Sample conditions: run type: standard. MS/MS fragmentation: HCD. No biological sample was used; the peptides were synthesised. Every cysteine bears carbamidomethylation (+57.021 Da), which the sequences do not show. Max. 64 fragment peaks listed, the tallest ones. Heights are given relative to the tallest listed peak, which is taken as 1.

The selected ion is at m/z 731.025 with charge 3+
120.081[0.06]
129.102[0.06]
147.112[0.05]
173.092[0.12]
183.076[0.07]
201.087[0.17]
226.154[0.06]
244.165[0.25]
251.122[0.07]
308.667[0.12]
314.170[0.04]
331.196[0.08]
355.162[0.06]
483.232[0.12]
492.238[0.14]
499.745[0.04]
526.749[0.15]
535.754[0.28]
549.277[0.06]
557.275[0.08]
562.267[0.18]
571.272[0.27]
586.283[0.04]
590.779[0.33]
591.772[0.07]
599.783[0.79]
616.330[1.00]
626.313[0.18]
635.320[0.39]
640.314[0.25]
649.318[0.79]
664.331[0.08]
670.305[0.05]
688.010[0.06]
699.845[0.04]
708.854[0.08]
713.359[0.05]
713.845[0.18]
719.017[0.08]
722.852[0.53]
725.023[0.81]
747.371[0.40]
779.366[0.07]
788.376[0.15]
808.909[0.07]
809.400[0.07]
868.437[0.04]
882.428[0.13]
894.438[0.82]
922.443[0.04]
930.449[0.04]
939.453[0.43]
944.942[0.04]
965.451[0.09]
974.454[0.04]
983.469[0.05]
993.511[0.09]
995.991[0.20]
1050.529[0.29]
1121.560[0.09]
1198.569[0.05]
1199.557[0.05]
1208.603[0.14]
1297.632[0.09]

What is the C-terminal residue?
K = lysine.

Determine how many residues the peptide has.
Residues: 20.

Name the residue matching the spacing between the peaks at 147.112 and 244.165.
gap=97.053; residue=proline (P); residue mass=97.053

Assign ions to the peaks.
120.081: Imm-F
129.102: y1-H2O+
147.112: y1+
173.092: a2+
183.076: b2-H2O+
201.087: b2+
226.154: y2-H2O+
244.165: y2+
308.667: y6++
314.170: b3+
331.196: y3+
483.232: b8-H2O++
492.238: b8++
526.749: b9-H2O++
535.754: b9++
557.275: b5-H2O+
562.267: b10-H2O++
571.272: b10++
590.779: b11-H2O++
599.783: b11++
616.330: y6+
640.314: b12-H2O++
649.318: b12++
664.331: y18+++
688.010: y19+++
713.845: b13-H2O++
722.852: b13++
725.023: p-H2O+++
747.371: y7+
779.366: b14-H2O++
788.376: b14++
868.437: b7+
882.428: y16++
894.438: y8+
930.449: y17-H2O++
939.453: y17++
965.451: b8-H2O+
974.454: b18++
983.469: b8+
993.511: y9+
995.991: y18++
1050.529: y10+
1121.560: y11+
1198.569: b11+
1208.603: y12+
1297.632: b12+

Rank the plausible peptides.
EAINFRHDSAGVFMPSTSPK
Certainty: 99%